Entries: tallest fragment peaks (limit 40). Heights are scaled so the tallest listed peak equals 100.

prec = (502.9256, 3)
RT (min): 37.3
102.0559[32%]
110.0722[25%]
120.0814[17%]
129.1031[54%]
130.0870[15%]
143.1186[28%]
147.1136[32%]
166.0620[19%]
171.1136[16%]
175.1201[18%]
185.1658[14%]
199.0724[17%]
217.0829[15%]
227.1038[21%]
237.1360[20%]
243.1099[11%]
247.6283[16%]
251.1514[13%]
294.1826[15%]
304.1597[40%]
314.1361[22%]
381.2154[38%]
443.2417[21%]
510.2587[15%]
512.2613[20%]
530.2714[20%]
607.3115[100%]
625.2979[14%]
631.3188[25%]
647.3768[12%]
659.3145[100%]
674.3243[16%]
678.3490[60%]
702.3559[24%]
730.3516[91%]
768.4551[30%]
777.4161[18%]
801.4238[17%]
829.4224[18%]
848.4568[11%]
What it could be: {"RGQTSEAVAPESFK": "high"}
Mods: none | Chemical formula: C64H103N19O23 | Calculated mass: 1505.7474 Da | Precursor error: +5.0 ppm | Explained intensity: 81% | Protein match: NADH dehydrogenase [ubiquinone] 1 alpha subcomplex subunit 1 (CAALFM_C205760CA, Q59T30) | Precursor neutral mass: 1505.755 Da | Residues the ladder does not order: R1-T4
Ions assigned: immonium E 102.0559, immonium F 120.0814, y1-H2O+ 129.1031, y1-NH3+ 130.0870, int(AV-CO) 143.1186, y1+ 147.1136, int(AV) 171.1136, int(SE-H2O) 199.0724, int(SE) 217.0829, int(PE) 227.1038, y2+ 294.1826, y5++ 304.1597, int(PES) 314.1361, y3+ 381.2154, b4+ 443.2417, y4+ 510.2587, b5-H2O+ 512.2613, b5+ 530.2714, y5+ 607.3115, a6+ 631.3188, b6+ 659.3145, y6+ 678.3490, a7+ 702.3559, b7+ 730.3516, y7+ 777.4161, a8+ 801.4238, b8+ 829.4224, y8+ 848.4568

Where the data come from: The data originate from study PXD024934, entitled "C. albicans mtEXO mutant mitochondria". Sample: Candida albicans. Conditions of this sample: material: isolated mitochondria; extract: FASP trypsin digest. Protease for the digest: trypsin. Fragmentation: HCD; instrument: LTQ Orbitrap Elite.